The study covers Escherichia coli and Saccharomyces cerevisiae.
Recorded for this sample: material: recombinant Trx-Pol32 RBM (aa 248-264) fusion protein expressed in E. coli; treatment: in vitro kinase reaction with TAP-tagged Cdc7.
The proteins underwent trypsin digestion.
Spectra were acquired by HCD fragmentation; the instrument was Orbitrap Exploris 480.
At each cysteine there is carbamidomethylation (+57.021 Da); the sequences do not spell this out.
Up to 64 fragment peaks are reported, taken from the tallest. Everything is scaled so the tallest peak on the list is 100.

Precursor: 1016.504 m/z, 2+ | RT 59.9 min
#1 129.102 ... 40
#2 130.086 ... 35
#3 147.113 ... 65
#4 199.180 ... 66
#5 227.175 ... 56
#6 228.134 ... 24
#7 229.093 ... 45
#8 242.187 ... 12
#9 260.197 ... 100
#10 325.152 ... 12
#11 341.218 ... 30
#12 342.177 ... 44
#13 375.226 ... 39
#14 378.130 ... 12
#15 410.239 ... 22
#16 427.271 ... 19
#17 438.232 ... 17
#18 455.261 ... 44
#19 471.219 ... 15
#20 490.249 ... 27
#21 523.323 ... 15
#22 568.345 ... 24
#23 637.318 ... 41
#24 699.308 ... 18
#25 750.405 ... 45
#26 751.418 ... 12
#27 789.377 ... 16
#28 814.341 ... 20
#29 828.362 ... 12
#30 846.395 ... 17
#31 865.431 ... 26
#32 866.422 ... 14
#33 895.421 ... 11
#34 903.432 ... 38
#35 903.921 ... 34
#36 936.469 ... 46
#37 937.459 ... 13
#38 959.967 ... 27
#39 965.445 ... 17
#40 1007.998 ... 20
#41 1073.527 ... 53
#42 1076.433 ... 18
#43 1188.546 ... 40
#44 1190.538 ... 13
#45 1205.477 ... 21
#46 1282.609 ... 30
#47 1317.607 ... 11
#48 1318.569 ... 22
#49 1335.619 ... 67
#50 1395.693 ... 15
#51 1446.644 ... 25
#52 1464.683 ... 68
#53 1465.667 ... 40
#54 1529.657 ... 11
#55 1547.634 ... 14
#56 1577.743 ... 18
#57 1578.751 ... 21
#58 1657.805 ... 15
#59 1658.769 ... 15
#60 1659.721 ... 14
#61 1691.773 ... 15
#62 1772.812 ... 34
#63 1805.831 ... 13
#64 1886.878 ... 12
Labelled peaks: 147.113: y(1), 260.197: y(2), 375.226: y(3), 490.249: y(4), 637.318: y(5), 750.405: y(6), 865.431: y(7), 936.469: y(8), 1073.527: y(9), 1188.546: y(10), 1335.619: y(11), 1577.743: y(13), 789.377: y(13)++, 1691.773: y(14), 846.395: y(14)++, 1805.831: y(15), 903.432: y(15)++, 959.967: y(16)++, 227.175: b(2), 341.218: b(3), 455.261: b(4), 568.345: b(5), 1282.609: b(11), 1395.693: b(12), 1657.805: b(14), 1772.812: b(15), 129.102: y(1)-H2O, 130.086: y(1)-NH3, 242.187: y(2)-H2O, 1317.607: y(11)-H2O, 1446.644: y(12)-H2O, 438.232: b(4)-NH3, 199.180: a(2), 1007.998: p-NH3++, 228.134: int LN, 229.093: int NN, 342.177: int LNN, 378.130: int FDD, 471.219: int NNLE, 1578.751: y(13) iso1
Proposed sequence: ILNNLEFDHADIFDDLK
Confidence in the match: very high, 99%
Mods: none; Matched intensity: 74%; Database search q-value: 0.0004; From protein: UDP-N-acetylmuramate--L-alanyl-gamma-D-glutamyl-meso-2,6-diaminoheptandioate ligase (mpl, P37773); Specificity: one end was not made by the enzyme; Order not shown by the fragments: none